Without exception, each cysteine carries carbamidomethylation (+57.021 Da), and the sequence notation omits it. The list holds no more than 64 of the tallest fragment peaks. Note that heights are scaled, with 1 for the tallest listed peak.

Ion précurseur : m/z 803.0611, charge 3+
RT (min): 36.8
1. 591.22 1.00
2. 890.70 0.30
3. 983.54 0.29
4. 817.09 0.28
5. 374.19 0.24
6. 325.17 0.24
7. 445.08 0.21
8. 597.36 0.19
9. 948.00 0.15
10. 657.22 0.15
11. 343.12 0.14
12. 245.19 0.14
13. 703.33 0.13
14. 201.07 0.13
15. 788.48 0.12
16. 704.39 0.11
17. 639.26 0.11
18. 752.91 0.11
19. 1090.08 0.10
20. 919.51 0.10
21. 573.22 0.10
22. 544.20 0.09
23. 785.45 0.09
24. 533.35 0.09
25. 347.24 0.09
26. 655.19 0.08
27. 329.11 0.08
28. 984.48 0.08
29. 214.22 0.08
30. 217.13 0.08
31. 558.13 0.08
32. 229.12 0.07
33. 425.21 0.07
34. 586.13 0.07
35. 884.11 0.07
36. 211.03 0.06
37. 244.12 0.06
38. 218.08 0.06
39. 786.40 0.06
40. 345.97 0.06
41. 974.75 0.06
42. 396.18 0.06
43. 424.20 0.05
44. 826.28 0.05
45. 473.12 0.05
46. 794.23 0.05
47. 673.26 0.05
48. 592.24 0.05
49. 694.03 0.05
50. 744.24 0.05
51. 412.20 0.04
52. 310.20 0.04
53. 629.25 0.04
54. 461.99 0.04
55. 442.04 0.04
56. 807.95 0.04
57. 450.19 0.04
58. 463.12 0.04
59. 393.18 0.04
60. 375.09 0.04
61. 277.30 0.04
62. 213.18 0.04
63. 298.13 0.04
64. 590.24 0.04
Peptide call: EVNVADFGAVPDGRDNTEAFRK
Match probability: 99%
Mods: none
Explained intensity: 37%
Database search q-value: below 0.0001
Species: Bacillus subtilis
Measured neutral mass: 2406.161 Da
Peak annotations: 890.70 y16^2, 983.54 y18^2, 817.09 y15^2, 325.17 b3-H2O, 597.36 y10^2, 948.00 y17^2, 343.12 b3, 703.33 y12^2, 201.07 a2, 788.48 y14^2, 752.91 y13^2, 1090.08 y20^2, 655.19 y11^2, 229.12 b2, 425.21 b4-NH3, 211.03 b2-H2O, 450.19 y3

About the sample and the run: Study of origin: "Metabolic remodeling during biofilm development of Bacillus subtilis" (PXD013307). In terms of species, the sample is from Bacillus subtilis subsp. subtilis NCIB 3610 = ATCC 6051 = DSM 10. Sample details: strain: NCIB 3610; material: pellicle biofilm cells; time: 32 h. The proteins had been digested by trypsin. Method used for fragmentation: HCD. MS2 resolution: low (0.5 m/z tolerance).